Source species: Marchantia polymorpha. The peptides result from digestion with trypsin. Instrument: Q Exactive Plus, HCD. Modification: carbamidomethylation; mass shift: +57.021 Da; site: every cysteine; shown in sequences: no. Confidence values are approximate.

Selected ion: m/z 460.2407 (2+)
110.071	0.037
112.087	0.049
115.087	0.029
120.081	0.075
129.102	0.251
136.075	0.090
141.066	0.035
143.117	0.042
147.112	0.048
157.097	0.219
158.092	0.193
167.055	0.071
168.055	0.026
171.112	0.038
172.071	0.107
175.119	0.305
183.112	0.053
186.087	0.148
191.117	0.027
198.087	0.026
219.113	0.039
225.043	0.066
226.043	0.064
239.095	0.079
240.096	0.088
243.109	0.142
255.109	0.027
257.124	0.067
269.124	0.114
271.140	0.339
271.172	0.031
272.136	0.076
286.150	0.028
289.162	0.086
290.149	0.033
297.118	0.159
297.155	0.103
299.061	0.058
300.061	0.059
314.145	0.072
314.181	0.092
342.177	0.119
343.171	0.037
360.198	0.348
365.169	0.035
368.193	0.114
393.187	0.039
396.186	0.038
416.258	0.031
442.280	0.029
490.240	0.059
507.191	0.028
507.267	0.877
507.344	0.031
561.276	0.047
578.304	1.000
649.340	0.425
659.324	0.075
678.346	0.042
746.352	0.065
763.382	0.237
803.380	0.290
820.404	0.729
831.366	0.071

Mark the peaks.
112.087: imm(R-NH3), 120.081: imm(F), 129.102: a2, 157.097: b2, 158.092: y1-NH3, 172.071: int GN, 175.119: y1, 186.087: int NA, 191.117: int AF-CO, 219.113: int AF, 243.109: int GNA, 257.124: int NAA, 271.140: b3, 272.136: y2-NH3, 289.162: y2, 290.149: int AAF, 314.145: int GNAA, 314.181: a4, 342.177: b4, 343.171: y3-NH3, 360.198: y3, 396.186: b5-NH3, 490.240: y4-NH3, 507.267: y4, 561.276: y5-NH3, 578.304: y5, 649.340: y6, 746.352: y7-NH3, 763.382: y7, 803.380: y8-NH3, 820.404: y8

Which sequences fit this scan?
VGNAAFANR
Confidence: confident, 99%
Could also be: nothing close

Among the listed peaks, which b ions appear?
b2, b3 and b4.

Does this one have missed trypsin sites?
No.